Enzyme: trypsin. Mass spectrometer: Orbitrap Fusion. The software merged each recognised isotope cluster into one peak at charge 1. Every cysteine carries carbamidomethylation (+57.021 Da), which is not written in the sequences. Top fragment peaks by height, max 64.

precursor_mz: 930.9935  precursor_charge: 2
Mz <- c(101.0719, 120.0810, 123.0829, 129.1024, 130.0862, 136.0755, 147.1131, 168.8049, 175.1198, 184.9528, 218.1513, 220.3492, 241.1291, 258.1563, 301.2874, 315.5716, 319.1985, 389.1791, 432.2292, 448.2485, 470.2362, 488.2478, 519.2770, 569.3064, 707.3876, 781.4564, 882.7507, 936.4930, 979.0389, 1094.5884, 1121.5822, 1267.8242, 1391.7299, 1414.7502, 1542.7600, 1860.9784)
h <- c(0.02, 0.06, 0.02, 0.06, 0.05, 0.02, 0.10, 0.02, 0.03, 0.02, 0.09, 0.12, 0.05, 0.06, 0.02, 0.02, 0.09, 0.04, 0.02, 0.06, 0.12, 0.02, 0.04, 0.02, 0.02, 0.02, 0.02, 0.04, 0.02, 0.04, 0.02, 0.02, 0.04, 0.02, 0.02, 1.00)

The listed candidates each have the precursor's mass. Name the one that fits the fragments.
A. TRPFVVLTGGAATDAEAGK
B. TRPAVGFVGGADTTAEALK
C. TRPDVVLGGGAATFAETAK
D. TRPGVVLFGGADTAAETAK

C, TRPDVVLGGGAATFAETAK. b and y ions matched to peaks: 2 for A, 2 for B, 11 for C and 7 for D.

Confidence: 99%
Explained peaks: 120.0810 [Imm-F], 129.1024 [y1-18], 130.0862 [y1-17], 147.1131 [y1], 218.1513 [y2], 241.1291 [b2-17], 258.1563 [b2], 319.1985 [y3], 448.2485 [y4], 470.2362 [b4], 519.2770 [y5], 569.3064 [b5], 707.3876 [b15^2], 781.4564 [b7], 1094.5884 [b12], 1860.9784 [prec]